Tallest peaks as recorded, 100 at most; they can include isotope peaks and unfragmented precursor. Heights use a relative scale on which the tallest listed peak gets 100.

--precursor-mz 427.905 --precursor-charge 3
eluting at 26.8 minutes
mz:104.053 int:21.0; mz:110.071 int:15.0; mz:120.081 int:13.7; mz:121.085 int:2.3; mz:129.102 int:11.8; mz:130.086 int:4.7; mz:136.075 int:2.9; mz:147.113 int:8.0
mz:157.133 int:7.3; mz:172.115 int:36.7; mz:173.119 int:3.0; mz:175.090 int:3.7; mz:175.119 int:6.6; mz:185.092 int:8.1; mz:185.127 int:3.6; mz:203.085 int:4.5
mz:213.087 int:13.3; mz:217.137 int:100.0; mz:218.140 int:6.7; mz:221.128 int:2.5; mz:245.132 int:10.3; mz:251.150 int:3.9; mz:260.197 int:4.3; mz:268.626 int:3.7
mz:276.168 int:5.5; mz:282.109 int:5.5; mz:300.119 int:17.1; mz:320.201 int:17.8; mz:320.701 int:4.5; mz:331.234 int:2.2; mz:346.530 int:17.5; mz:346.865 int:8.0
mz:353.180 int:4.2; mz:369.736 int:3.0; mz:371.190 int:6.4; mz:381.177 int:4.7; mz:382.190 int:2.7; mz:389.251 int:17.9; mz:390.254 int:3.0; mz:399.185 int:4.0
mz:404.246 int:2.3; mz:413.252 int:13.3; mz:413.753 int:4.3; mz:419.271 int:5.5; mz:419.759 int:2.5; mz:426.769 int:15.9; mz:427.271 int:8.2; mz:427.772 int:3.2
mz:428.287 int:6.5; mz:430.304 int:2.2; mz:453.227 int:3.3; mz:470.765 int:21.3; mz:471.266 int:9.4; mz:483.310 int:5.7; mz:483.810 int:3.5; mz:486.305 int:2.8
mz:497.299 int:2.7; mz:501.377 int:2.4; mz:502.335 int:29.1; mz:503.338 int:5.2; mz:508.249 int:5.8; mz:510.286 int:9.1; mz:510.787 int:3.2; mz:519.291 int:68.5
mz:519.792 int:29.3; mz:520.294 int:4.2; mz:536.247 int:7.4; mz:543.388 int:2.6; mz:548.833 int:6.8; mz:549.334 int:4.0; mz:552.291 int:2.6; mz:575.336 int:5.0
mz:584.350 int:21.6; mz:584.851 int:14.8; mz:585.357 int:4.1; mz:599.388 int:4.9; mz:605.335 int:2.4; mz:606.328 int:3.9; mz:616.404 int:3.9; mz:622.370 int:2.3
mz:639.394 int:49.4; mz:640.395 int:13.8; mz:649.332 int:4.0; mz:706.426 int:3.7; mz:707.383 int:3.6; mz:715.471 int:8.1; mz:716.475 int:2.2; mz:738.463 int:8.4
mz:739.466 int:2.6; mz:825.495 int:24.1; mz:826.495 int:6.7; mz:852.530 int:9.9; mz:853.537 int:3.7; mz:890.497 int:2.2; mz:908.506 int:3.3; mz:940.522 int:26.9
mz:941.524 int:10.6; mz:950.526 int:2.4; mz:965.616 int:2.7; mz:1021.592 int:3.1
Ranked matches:
1. MIPDSVHLLTR - very strong, 99%
Modifications: none
Theoretical neutral mass: 1280.6911 Da
Explained intensity: 66%
Bond coverage: 9 of 10
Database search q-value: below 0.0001
From protein: Alpha-galactosidase (Amuc_0855, B2UQF3)
Protein's organism: Akkermansia muciniphila
Explained peaks: y1+ (175.119); y2+ (276.168); y3+ (389.251); y4+ (502.335); y5+ (639.394); y5++ (320.201); y6+ (738.463); y6++ (369.736); y7+ (825.495); y7++ (413.252); y8+ (940.522); y8++ (470.765); y9++ (519.291); y9+++ (346.530); b2+ (245.132); y5-NH3+ (622.370); y7-H2O++ (404.246); y9-H2O++ (510.286); a2+ (217.137); internal PD-CO (185.092); internal PD (213.087); internal HL (251.150); internal PDS-H2O (282.109); internal PDS (300.119); internal PDSV (399.185); internal PDSVH (536.247); internal PDSVHL (649.332); imm(M) (104.053); imm(H) (110.071); a2+ iso1 (218.140); y5++ iso1 (320.701); y9+++ iso1 (346.865); y3+ iso1 (390.254); y7++ iso1 (413.753); y8++ iso1 (471.266); y4+ iso1 (503.338); y9-H2O++ iso1 (510.787); y9++ iso1 (519.792); y9++ iso2 (520.294); y5+ iso1 (640.395); y6+ iso1 (739.466); y7+ iso1 (826.495); y8+ iso1 (941.524)
Probable co-eluting peptide: IAMIHVDKLLK (3+), giving y1+ (147.113); b2+ (185.127); y2+ (260.197); y4+ (501.377); y5+ (616.404); y6+ (715.471); y7+ (852.530); b8+ (908.506); y8+ (965.616); b9+ (1021.592)

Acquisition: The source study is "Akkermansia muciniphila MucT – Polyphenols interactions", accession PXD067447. Source organism: Akkermansia muciniphila ATCC BAA-835. Proteins were digested with trypsin. Instrument: Orbitrap Exploris 480 (fragmentation by HCD).